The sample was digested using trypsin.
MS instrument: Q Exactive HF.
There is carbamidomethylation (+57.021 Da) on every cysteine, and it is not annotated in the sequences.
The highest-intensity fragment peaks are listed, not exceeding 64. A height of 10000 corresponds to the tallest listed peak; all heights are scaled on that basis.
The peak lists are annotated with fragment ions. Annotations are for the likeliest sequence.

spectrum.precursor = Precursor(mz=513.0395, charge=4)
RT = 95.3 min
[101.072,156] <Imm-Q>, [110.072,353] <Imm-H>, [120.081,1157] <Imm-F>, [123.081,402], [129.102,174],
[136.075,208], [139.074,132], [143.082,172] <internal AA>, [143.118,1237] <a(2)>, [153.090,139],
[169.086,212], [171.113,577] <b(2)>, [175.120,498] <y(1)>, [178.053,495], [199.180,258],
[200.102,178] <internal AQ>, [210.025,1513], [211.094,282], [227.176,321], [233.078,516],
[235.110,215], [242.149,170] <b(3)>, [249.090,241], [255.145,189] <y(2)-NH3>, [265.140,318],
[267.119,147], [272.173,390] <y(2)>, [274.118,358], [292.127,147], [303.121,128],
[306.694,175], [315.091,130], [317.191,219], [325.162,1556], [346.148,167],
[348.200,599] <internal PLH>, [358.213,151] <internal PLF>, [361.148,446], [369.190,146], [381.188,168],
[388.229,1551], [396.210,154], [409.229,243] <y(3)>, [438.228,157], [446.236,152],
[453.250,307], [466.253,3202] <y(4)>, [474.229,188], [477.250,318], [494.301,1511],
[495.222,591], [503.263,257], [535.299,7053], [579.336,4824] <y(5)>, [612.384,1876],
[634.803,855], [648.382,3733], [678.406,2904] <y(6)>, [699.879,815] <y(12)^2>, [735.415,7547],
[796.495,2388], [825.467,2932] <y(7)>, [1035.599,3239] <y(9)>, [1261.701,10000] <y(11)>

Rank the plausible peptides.
AVAAQPLHPEPLFVLGHPR
Confidence: 0.99
Not ruled out: none found

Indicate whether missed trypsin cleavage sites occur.
None.

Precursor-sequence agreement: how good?
m/z calculated: 513.0403. Resulting error: -1.5 ppm.

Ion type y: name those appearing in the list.
y1, y2, y3, y4, y5, y6, y7, y9, y11 and y12.

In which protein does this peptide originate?
Uncharacterized protein (CHLRE_46g761047v5, A0A2K3CMS5), residues 90 to 108 (shared; other genes: 1).